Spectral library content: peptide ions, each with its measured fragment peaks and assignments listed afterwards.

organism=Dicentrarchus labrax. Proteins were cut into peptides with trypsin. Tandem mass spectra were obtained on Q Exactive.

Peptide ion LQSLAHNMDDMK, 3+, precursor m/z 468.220
<pre>
101.071 (I=26) (immonium Q)
102.055 (I=24)
104.053 (I=40) (immonium M)
110.072 (I=81) (immonium H)
120.081 (I=63)
129.066 (I=10)
129.102 (I=95) (y(1)-H2O)
130.086 (I=65) (y(1)-NH3)
131.118 (I=63)
133.043 (I=12)
136.076 (I=36)
147.113 (I=85) (y(1))
155.082 (I=11)
170.092 (I=11)
173.092 (I=26)
173.129 (I=62)
175.119 (I=31)
185.092 (I=11)
185.128 (I=11)
197.128 (I=15)
201.087 (I=27)
201.123 (I=25)
208.097 (I=16)
209.103 (I=22)
215.139 (I=12)
216.098 (I=10)
225.123 (I=28) (b(2)-NH3)
242.150 (I=29) (b(2))
244.165 (I=15)
252.109 (I=11)
258.145 (I=11)
278.153 (I=100) (y(2))
299.143 (I=9)
304.161 (I=15)
329.182 (I=10) (b(3))
388.255 (I=15)
393.181 (I=16) (y(3))
409.219 (I=9) (SLAH internal)
422.187 (I=13)
445.678 (I=15) (y(7)++)
481.198 (I=10) (y(8)++)
501.339 (I=13)
504.241 (I=26)
505.243 (I=26)
508.208 (I=10) (y(4))
520.252 (I=13)
572.378 (I=22)
613.202 (I=23)
617.325 (I=29)
618.328 (I=49)
620.287 (I=15)
622.331 (I=23)
632.351 (I=11) (b(6)-H2O)
634.293 (I=10)
636.770 (I=20) (y(11)-NH3++)
639.250 (I=17) (y(5))
693.368 (I=11)
731.413 (I=10)
753.292 (I=32) (y(6))
757.455 (I=10)
884.353 (I=16)
890.345 (I=21) (y(7))
961.379 (I=20) (y(8))
995.389 (I=22)
</pre>
Confidence: confident

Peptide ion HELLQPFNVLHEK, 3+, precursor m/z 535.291
<pre>
120.081 (I=86) (immonium F)
129.066 (I=13)
129.102 (I=44) (y(1)-H2O)
130.086 (I=9) (y(1)-NH3)
136.076 (I=26)
143.118 (I=15)
147.113 (I=14) (y(1))
171.113 (I=24)
173.128 (I=23)
175.119 (I=26)
183.149 (I=19)
185.165 (I=11)
186.087 (I=10)
201.123 (I=12)
211.144 (I=9)
217.134 (I=41) (PF-CO internal)
233.165 (I=32)
234.123 (I=9)
239.114 (I=12) (a(2))
245.128 (I=10) (PF internal)
249.098 (I=14) (b(2)-H2O)
249.145 (I=9)
251.150 (I=13) (LH internal)
258.145 (I=11) (y(2)-H2O)
267.109 (I=85) (b(2))
276.155 (I=12) (y(2))
284.197 (I=22)
311.171 (I=10) (b(5)++)
349.150 (I=9)
359.171 (I=19) (PFN internal)
362.182 (I=45) (b(3)-H2O)
380.193 (I=86) (b(3))
400.230 (I=32)
413.214 (I=48) (y(3))
416.298 (I=16)
430.244 (I=17)
458.239 (I=9) (PFNV internal)
464.262 (I=11) (NVLH internal)
465.285 (I=11) (a(4))
492.266 (I=14) (y(8)++)
493.277 (I=89) (b(4))
497.283 (I=86)
504.261 (I=9)
510.303 (I=37)
526.298 (I=38) (y(4))
531.325 (I=14)
591.350 (I=13)
604.308 (I=11) (b(5)-NH3)
621.335 (I=100) (b(5))
625.366 (I=20) (y(5))
644.409 (I=9)
708.381 (I=10) (PFNVLH internal)
722.384 (I=10) (y(6)-NH3)
739.409 (I=62) (y(6))
740.365 (I=10)
740.423 (I=19)
758.451 (I=15)
800.426 (I=12)
807.344 (I=15)
808.351 (I=36)
829.488 (I=34)
886.477 (I=20) (y(7))
983.530 (I=33) (y(8))
1015.591 (I=10)
</pre>
Confidence: confident